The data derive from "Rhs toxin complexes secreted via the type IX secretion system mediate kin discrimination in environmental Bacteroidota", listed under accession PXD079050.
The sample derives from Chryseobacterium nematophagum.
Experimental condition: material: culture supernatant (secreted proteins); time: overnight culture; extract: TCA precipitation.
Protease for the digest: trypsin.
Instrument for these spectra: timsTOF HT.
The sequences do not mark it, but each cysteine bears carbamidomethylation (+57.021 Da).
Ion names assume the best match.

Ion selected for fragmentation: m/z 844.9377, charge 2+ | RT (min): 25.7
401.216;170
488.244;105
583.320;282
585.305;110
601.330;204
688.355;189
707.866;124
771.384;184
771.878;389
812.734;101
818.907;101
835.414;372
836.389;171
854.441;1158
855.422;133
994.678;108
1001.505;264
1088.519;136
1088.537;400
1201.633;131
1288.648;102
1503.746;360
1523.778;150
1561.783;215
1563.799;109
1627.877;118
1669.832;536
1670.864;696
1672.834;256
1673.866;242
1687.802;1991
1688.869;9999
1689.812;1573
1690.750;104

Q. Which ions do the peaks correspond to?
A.
585.305 y5
854.441 y8 +PAT
1001.505 y9 +F
1088.537 y10 +S
1201.633 y11 +I
1288.648 y12 +S
1503.746 y14 +TN
401.216 b4
488.244 b5 +S
601.330 b6 +I
688.355 b7 +S
771.878 b15^2
583.320 b6-18
1688.869 precursor

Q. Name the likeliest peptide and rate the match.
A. GKTNSISFPATVSHDK
How sure: very strong